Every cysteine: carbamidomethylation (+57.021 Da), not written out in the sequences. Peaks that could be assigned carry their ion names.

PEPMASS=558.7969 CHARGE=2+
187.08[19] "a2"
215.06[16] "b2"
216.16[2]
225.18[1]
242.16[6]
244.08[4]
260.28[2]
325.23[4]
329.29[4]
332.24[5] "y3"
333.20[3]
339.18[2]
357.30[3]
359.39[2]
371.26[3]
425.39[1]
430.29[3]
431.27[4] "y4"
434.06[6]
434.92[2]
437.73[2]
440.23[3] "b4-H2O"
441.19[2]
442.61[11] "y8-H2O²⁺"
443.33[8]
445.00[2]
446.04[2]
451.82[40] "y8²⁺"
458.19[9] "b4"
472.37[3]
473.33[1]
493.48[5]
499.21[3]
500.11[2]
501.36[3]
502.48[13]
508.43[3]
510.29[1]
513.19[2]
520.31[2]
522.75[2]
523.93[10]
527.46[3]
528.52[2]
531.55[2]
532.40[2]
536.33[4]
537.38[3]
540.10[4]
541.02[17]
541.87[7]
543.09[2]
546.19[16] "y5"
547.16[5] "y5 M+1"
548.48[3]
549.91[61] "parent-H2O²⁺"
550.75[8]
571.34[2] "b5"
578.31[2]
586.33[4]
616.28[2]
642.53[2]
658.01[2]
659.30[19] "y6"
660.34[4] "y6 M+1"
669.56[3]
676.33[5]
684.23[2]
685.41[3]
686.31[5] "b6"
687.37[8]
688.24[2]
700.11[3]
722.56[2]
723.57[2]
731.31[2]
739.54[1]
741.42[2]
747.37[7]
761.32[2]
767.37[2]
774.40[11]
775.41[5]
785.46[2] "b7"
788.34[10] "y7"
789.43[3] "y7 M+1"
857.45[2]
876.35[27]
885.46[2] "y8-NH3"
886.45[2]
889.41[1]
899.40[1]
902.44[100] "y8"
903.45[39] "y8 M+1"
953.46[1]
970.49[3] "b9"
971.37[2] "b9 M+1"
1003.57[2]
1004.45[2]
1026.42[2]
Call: TINELDVNAK - 0.99
Calculated monoisotopic mass: 1115.5823 Da | Precursor error: -2.7 ppm | Explained intensity: 57% | Bond coverage: 7 of 9 | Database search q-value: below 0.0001 | Measured neutral mass: 1115.579 Da | Stretches of unproven order: T1-I2, N8-A9

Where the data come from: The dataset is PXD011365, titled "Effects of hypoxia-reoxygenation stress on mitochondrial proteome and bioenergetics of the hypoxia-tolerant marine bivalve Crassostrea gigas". The sample material stems from Magallana gigas. Sample details: material: gill mitochondria; extract: phosphoprotein-enriched mitochondrial proteins. The peptides result from digestion with trypsin. MS2 resolution: low (0.5 m/z tolerance).